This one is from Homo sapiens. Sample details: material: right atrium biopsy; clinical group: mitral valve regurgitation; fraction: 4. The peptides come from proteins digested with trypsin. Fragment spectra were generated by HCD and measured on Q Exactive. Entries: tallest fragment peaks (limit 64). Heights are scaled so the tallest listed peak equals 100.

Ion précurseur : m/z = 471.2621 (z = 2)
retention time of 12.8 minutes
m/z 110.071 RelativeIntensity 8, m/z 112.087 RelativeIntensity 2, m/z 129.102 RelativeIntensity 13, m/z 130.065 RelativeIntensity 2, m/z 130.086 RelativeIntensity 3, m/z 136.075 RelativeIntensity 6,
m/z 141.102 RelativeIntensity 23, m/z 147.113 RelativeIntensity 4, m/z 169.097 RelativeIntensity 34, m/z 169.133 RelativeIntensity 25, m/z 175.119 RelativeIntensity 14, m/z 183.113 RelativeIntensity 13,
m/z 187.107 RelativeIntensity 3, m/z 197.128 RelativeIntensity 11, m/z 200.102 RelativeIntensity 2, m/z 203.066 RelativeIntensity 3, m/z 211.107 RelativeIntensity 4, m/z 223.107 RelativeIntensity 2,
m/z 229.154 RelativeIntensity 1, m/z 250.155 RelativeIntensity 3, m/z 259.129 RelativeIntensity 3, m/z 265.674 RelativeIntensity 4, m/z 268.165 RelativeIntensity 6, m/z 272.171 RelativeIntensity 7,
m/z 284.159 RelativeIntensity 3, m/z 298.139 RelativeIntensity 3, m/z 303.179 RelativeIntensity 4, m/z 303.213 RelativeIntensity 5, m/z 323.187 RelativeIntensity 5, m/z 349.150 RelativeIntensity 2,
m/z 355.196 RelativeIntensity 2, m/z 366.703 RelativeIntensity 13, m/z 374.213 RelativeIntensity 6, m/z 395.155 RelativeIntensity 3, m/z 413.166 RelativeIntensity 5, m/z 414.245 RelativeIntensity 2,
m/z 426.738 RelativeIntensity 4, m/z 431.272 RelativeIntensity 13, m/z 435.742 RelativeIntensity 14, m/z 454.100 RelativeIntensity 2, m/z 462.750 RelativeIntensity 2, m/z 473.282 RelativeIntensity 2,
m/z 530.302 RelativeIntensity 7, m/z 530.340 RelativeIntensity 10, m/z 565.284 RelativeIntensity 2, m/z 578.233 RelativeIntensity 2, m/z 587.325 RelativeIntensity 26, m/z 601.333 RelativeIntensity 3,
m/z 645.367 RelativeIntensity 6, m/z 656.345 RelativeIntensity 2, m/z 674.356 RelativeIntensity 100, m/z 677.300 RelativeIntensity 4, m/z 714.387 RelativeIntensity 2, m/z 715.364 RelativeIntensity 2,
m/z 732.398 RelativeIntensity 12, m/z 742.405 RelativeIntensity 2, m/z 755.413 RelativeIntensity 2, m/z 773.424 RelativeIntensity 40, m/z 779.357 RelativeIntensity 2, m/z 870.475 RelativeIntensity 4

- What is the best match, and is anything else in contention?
  APVSGGVGAAR
Probability correct: 0.99

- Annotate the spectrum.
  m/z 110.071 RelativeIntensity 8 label unknown, m/z 112.087 RelativeIntensity 2 label R-NH3 immonium, m/z 129.102 RelativeIntensity 13 label unknown, m/z 130.065 RelativeIntensity 2 label unknown, m/z 130.086 RelativeIntensity 3 label unknown, m/z 136.075 RelativeIntensity 6 label unknown,
m/z 141.102 RelativeIntensity 23 label a(2), m/z 147.113 RelativeIntensity 4 label unknown, m/z 169.097 RelativeIntensity 34 label b(2), m/z 169.133 RelativeIntensity 25 label PV-CO internal, m/z 175.119 RelativeIntensity 14 label y(1), m/z 183.113 RelativeIntensity 13 label unknown,
m/z 187.107 RelativeIntensity 3 label VS internal, m/z 197.128 RelativeIntensity 11 label PV internal, m/z 200.102 RelativeIntensity 2 label GAA internal, m/z 203.066 RelativeIntensity 3 label unknown, m/z 211.107 RelativeIntensity 4 label unknown, m/z 223.107 RelativeIntensity 2 label unknown,
m/z 229.154 RelativeIntensity 1 label unknown, m/z 250.155 RelativeIntensity 3 label b(3)-H2O, m/z 259.129 RelativeIntensity 3 label unknown, m/z 265.674 RelativeIntensity 4 label unknown, m/z 268.165 RelativeIntensity 6 label b(3), m/z 272.171 RelativeIntensity 7 label unknown,
m/z 284.159 RelativeIntensity 3 label PVS internal, m/z 298.139 RelativeIntensity 3 label unknown, m/z 303.179 RelativeIntensity 4 label unknown, m/z 303.213 RelativeIntensity 5 label unknown, m/z 323.187 RelativeIntensity 5 label unknown, m/z 349.150 RelativeIntensity 2 label unknown,
m/z 355.196 RelativeIntensity 2 label b(4), m/z 366.703 RelativeIntensity 13 label unknown, m/z 374.213 RelativeIntensity 6 label y(4), m/z 395.155 RelativeIntensity 3 label unknown, m/z 413.166 RelativeIntensity 5 label unknown, m/z 414.245 RelativeIntensity 2 label unknown,
m/z 426.738 RelativeIntensity 4 label y(10)-H2O 2+, m/z 431.272 RelativeIntensity 13 label unknown, m/z 435.742 RelativeIntensity 14 label y(10) 2+, m/z 454.100 RelativeIntensity 2 label unknown, m/z 462.750 RelativeIntensity 2 label prec-NH3 2+, m/z 473.282 RelativeIntensity 2 label y(5),
m/z 530.302 RelativeIntensity 7 label y(6), m/z 530.340 RelativeIntensity 10 label unknown, m/z 565.284 RelativeIntensity 2 label unknown, m/z 578.233 RelativeIntensity 2 label unknown, m/z 587.325 RelativeIntensity 26 label y(7), m/z 601.333 RelativeIntensity 3 label unknown,
m/z 645.367 RelativeIntensity 6 label unknown, m/z 656.345 RelativeIntensity 2 label y(8)-H2O, m/z 674.356 RelativeIntensity 100 label y(8), m/z 677.300 RelativeIntensity 4 label unknown, m/z 714.387 RelativeIntensity 2 label unknown, m/z 715.364 RelativeIntensity 2 label unknown,
m/z 732.398 RelativeIntensity 12 label unknown, m/z 742.405 RelativeIntensity 2 label unknown, m/z 755.413 RelativeIntensity 2 label y(9)-H2O, m/z 773.424 RelativeIntensity 40 label y(9), m/z 779.357 RelativeIntensity 2 label unknown, m/z 870.475 RelativeIntensity 4 label y(10)

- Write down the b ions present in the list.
  b2, b3 and b4.

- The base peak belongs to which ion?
  The identity of the m/z 674.356 peak is y(8): the last 8 residues (SGGVGAAR), charge 1+.

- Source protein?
  3-hydroxyisobutyrate dehydrogenase, mitochondrial (HIBADH, P31937), residues 157 to 167.

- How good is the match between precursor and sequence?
  Since the calculated m/z is 471.2618, the error works out to +0.7 ppm.